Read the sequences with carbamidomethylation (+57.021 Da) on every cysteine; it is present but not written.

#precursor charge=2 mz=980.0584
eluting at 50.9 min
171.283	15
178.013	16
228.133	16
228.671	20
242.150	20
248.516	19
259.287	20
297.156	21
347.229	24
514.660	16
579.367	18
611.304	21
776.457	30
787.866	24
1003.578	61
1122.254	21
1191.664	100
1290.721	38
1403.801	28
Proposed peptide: INSLQLVSTGGLGTATVSIK (0.90)
Modifications: none
Error: -1.3 ppm
Intensity explained: 64%
Backbone bonds with an ion: 7 of 19
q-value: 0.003
Precursor neutral mass: 1958.102 Da
Order not shown by the fragments: I1-N2, S3-Q5, S8-T9, G10-L12, G13-V17, S18-K20
Explained peaks: 228.133 (b2+), 242.150 (internal LQ), 297.156 (b3-H2O+), 347.229 (y3+), 776.457 (y8+), 1003.578 (y11+), 1191.664 (y13+), 1290.721 (y14+), 1403.801 (y15+)

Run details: Eight temperate bacteriophages isolated from clinical enterohemorrhagic E. coli isolates were characterized by genome sequencing, electron microscopy and receptor identification. Proteomics of CsCl-purified phage particles confirmed which predicted phage proteins are present in the virions. Each run is one purified phage. Digestion was done with trypsin. The spectra come from Orbitrap Fusion Lumos, and fragmentation was by HCD.